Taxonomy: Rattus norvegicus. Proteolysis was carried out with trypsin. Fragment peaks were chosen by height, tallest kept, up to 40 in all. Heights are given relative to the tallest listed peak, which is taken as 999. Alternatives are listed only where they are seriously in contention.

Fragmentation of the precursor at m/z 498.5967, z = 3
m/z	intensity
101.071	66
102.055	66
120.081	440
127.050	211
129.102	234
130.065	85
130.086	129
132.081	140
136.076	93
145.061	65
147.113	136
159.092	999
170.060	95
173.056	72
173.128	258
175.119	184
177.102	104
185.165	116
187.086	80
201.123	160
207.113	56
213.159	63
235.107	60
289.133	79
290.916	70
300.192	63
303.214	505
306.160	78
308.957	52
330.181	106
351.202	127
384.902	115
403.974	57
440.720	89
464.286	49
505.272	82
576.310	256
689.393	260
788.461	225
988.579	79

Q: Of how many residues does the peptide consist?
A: The peptide has 13 residues.

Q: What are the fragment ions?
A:
120.081	imm. F
145.061	a2
159.092	imm. W
173.056	b2
173.128	int SI-28
175.119	y1
185.165	int IV-28
201.123	int SI
207.113	int FS-28
213.159	int IV
235.107	int FS
300.192	int SIV
303.214	y2
505.272	y4
576.310	y5
689.393	y6
788.461	y7
988.579	y9

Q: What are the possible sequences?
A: GDWFSIVLASDKR, probability 99%

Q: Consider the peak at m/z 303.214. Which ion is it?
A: m/z 303.214: y2, the last 2 residues (KR), charge 1+.